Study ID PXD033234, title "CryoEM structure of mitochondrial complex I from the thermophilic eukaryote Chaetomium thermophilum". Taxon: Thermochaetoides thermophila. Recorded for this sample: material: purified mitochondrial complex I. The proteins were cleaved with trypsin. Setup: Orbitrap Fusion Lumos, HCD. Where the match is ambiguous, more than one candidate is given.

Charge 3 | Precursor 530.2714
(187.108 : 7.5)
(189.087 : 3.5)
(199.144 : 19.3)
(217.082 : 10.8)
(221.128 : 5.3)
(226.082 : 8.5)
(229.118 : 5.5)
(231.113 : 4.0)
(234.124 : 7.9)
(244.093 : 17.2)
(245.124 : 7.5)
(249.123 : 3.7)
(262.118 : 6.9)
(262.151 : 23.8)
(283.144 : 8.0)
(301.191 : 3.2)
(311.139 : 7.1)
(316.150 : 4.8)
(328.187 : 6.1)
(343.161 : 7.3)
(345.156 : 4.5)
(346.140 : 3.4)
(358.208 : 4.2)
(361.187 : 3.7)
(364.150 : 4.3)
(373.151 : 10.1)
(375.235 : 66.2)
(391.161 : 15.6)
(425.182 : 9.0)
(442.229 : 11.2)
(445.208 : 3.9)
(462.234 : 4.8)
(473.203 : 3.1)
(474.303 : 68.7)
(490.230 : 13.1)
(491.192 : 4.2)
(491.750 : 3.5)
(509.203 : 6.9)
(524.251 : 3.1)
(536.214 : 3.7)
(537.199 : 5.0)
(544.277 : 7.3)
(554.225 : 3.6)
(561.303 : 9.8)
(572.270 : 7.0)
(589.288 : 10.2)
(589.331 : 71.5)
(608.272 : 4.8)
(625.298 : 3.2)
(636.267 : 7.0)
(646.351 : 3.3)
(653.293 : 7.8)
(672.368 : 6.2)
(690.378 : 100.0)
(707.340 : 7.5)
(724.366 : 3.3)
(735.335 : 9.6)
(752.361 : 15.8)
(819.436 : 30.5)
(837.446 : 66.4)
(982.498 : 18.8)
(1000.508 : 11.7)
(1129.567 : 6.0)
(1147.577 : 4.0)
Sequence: VVENFYFTDVISR
Certainty: 99%
Precursor mass error: -0.6 ppm; Matched intensity: 86%; Bonds covered: 10 of 12; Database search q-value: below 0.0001; Source protein: NADH-ubiquinone oxidoreductase 78 kDa subunit, mitochondrial (CTHT_0005960, G0RYA1); Position in protein: 699-711; Observed mass: 1587.792 Da
Ions assigned: y6 at 690.38, y5 at 589.33, y4 at 474.30, y7 at 837.45, y3 at 375.24, y7-H2O at 819.44, y2 at 262.15, b2 at 199.14, y8-H2O at 982.50, int(EN) at 244.09, b6 at 752.36, int(ENF) at 391.16, int(VENF) at 490.23, y8 at 1000.51, b4 at 442.23, int(TD) at 217.08, int(ENF-H2O) at 373.15, b6-NH3 at 735.34, int(NFY) at 425.18, int(EN-H2O) at 226.08, int(FY-CO) at 283.14, int(NF-CO) at 234.12, y2-NH3 at 245.12, int(VEN) at 343.16, int(FY) at 311.14, b5-NH3 at 572.27, int(NF) at 262.12, y6-H2O at 672.37, b3 at 328.19, y9-H2O at 1129.57, int(VE) at 229.12, int(FT-CO) at 221.13, int(TDV) at 316.15, int(FTD) at 364.15, y3-NH3 at 358.21, int(FT-H2O) at 231.11, y9 at 1147.58, int(FT) at 249.12, int(ENFY) at 554.23, y8-H2O^2+ at 491.75, int(TD-CO) at 189.09, int(FTD-H2O) at 346.14, a6 at 724.37